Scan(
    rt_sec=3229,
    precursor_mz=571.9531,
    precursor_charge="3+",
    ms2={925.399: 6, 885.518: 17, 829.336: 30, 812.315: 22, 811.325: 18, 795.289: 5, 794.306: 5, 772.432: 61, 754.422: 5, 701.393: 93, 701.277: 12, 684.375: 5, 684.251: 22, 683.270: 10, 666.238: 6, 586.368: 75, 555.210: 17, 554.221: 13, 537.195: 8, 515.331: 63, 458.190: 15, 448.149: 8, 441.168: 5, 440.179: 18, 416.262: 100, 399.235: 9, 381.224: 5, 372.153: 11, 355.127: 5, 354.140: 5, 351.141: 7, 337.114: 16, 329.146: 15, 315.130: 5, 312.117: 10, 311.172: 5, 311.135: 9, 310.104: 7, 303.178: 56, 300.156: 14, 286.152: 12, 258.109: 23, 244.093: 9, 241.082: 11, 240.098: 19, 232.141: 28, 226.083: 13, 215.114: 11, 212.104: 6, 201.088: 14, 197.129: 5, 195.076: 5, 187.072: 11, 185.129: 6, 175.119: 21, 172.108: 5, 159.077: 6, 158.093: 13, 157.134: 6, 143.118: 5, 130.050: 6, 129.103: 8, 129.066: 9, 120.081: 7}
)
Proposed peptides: {"QEAENQ[+0.9840]QLADAVLAGR": 0.90, "QEAEN[+0.9840]QQLADAVLAGR": 0.05}
The peaks do not settle the modification site.
Elemental formula: C70H116N22O28; Precursor error: +2.6 ppm; Backbone bonds with an ion: 13 of 15; Protein: Polyamine-modulated factor 1 (PMF1, Q6P1K2); Protein positions: 155-170; Taxon: Homo sapiens; Residues the ladder does not order: Q1-E2, N5-Q6
Peak assignments under the best match:
175.119 → y1+
232.141 → y2+
303.178 → y3+
416.262 → y4+
515.331 → y5+
586.368 → y6+
701.393 → y7+
772.432 → y8+
885.518 → y9+
258.109 → b2+
329.146 → b3+
458.190 → b4+
701.277 → b6+
829.336 → b7+
158.093 → y1-NH3+
215.114 → y2-NH3+
286.152 → y3-NH3+
399.235 → y4-NH3+
684.375 → y7-NH3+
754.422 → y8-H2O+
240.098 → b2-H2O+
241.082 → b2-NH3+
311.135 → b3-H2O+
312.117 → b3-NH3+
440.179 → b4-H2O+
554.221 → b5-H2O+
555.210 → b5-NH3+
683.270 → b6-H2O+
684.251 → b6-NH3+
811.325 → b7-H2O+
812.315 → b7-NH3+
925.399 → b8-NH3+
129.066 → int(AG)
157.134 → int(LA-CO)
159.077 → int(AD-CO)
185.129 → int(LA)
187.072 → int(AD)
201.088 → int(EA)
226.083 → int(EN-H2O)
244.093 → int(EN)
300.156 → int(LAD)
315.130 → int(AEN)
372.153 → int(NQ[+0.9840]Q)

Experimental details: The sample under study is from Homo sapiens. The protease here was trypsin. The method of fragmentation was HCD.